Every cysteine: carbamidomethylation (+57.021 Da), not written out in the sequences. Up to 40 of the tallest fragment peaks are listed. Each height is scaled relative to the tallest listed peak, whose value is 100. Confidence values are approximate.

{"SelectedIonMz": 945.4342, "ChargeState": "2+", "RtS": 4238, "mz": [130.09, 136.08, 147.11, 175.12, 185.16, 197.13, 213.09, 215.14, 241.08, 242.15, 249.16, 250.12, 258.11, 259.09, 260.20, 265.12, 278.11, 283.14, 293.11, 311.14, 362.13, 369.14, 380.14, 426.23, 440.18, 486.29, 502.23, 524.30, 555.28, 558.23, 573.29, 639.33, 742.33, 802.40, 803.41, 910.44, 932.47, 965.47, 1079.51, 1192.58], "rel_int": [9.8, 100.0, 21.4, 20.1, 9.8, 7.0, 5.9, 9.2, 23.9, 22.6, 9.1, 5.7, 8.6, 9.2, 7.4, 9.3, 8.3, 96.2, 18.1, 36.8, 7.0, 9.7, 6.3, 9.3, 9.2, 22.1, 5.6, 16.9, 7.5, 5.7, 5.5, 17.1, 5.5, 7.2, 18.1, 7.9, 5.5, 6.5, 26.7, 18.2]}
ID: FYEEQINYYDTYIK at M+1 (probable)
Elemental formula: C90H121N17O28 | Calculated mass: 1887.8567 Da | Protein match: Ras GTPase-activating-like protein IQGAP2 (IQGAP2, Q13576) | Taxon: Homo sapiens | Observed mass: 1888.854 Da (M+1 peak)
Ion assignments: y1-NH3 = 130.09, immonium Y = 136.08, y1 = 147.11, EE-H2O internal = 241.08, QI internal = 242.15, NY-CO internal = 250.12, EQ internal = 258.11, EE internal = 259.09, y2 = 260.20, TY internal = 265.12, NY internal = 278.11, a2 = 283.14, YE internal = 293.11, b2 = 311.14, YDT-H2O internal = 362.13, YDT internal = 380.14, b3 = 440.18, y4 = 524.30, y5 = 639.33, y6 = 802.40, y7 = 965.47, y8 = 1079.51, y9 = 1192.58

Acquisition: Source organism: Homo sapiens. Proteomic study of a single rheumatoid arthritis patient with inadequate response to DMARDs, sampled before and after 4 months of IL6 receptor inhibition with tocilizumab. Five leukocyte populations (CD14, CD4, CD8, CD19, CD56) were isolated by positive enrichment and profiled, with three replicate runs per population and time point. Peptide fragmentation: HCD.